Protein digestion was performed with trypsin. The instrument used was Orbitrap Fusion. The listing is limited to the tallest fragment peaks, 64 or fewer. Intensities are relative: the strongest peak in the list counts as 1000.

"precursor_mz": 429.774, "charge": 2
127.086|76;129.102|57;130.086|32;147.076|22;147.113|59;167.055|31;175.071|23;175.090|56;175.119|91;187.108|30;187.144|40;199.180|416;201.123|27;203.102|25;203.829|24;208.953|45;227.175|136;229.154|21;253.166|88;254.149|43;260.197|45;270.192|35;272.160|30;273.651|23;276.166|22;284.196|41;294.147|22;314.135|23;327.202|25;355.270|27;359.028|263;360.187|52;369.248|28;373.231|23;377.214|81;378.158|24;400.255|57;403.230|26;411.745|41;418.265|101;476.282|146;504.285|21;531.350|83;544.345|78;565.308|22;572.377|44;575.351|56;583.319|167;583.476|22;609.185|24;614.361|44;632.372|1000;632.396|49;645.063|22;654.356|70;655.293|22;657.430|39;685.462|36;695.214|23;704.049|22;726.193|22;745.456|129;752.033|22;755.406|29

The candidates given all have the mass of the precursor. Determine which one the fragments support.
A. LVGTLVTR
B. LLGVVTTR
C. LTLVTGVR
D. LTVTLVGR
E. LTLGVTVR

(B)
Ion matches (b and y): 4 for A, 10 for B, 3 for C, 3 for D and 3 for E.

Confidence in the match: 0.99
Annotation: 175.119 y(1), 199.180 a(2), 201.123 internal VT, 203.102 internal TT, 227.175 b(2), 276.166 y(2), 284.196 b(3), 360.187 y(3)-NH3, 369.248 internal LGVV, 373.231 y(7) 2+, 377.214 y(3), 476.282 y(4), 575.351 y(5), 614.361 y(6)-H2O, 632.372 y(6), 745.456 y(7)
Likely also present: LRPTDATLGTLK, 3+, precursor 429.25. Ions: 147.113 y(1), 260.197 y(2), 270.192 b(2), 418.265 y(4), 531.350 y(5), 583.319 b(5), 632.396 y(6), 654.356 b(6), 755.406 b(7)